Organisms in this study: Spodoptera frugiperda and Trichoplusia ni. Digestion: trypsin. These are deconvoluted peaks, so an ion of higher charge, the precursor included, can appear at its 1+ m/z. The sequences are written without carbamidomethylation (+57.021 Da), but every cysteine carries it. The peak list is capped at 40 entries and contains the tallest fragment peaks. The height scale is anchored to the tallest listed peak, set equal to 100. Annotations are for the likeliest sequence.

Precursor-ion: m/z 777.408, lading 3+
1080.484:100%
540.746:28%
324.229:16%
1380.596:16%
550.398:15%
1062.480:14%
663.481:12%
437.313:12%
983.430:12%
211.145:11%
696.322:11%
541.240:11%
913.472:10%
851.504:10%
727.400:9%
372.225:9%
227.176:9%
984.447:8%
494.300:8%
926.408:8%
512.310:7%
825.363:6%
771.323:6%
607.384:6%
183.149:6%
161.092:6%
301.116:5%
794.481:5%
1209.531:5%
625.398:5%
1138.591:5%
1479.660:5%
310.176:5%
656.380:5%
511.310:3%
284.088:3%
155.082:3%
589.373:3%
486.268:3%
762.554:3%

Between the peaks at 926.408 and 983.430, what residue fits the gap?
The difference is 57.022, which corresponds to glycine (G), residue mass 57.021.

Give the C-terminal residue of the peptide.
K, that is, lysine.

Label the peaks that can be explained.
310.176 is y2, 696.322 is y5, 825.363 is y6, 926.408 is y7, 983.430 is y8, 1080.484 is y9, 540.746 is y9++, 1209.531 is y10, 1380.596 is y12, 1479.660 is y13, 512.310 is b5, 625.398 is b6, 1062.480 is y9-H2O, 494.300 is b5-H2O, 607.384 is b6-H2O, 161.092 is a2, 155.082 is internal PG, 183.149 is internal PL-CO, 211.145 is internal PL, 227.176 is internal LL, 301.116 is internal GNE, 324.229 is internal PLL, 437.313 is internal PLLI, 550.398 is internal PLLIL, 663.481 is internal PLLILL

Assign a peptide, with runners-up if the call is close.
STPLLILLVGNEPGTEEEQYK
Estimated probability: 99%
Also possible: none in contention

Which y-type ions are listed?
y2, y5, y6, y7, y8, y9, y10, y12 and y13.

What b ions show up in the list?
b5 and b6.

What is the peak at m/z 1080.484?
m/z 1080.484 is due to y9, that is, the last 9 residues (PGTEEEQYK), charge 1+.